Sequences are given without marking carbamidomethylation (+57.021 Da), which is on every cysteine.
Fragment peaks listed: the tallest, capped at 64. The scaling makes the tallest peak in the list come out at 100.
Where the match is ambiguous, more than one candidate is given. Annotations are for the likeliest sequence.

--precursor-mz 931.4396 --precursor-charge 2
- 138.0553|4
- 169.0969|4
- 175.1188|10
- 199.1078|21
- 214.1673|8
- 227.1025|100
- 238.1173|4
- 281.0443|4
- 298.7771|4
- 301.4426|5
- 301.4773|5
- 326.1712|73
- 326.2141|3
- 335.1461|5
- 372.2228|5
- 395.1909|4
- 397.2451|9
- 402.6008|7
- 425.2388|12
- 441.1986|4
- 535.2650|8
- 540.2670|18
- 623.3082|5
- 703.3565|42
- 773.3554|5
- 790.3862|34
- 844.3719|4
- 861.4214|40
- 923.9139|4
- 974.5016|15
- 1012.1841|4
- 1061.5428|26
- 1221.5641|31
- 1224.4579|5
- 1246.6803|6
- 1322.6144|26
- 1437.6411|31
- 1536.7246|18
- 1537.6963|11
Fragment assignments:
- 175.1188: y1
- 335.1461: y2
- 535.2650: y4
- 703.3565: y6
- 790.3862: y7
- 861.4214: y8
- 974.5016: y9
- 1061.5428: y10
- 1221.5641: y11
- 1322.6144: y12
- 1437.6411: y13
- 1536.7246: y14
- 227.1025: b2
- 326.1712: b3
- 425.2388: b4
- 540.2670: b5
- 773.3554: y7-17
- 623.3082: b6-18
- 199.1078: a2
- 397.2451: a4
- 169.0969: PA internal
Candidate: PEVVDTCSLASPASICR (99%)
PTMs: only the fixed ones; Theoretical neutral mass: 1860.8710 Da; Explained intensity: 85%; Cleavages seen: 13 of 16; Observed mass: 1860.865 Da; Residues whose order the peaks leave open: P1-E2, P12-A13, S14-I15

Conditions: Organism: Sus scrofa domesticus. Digestion protease: trypsin. Fragmentation was carried out by HCD, with Q Exactive HF as the instrument.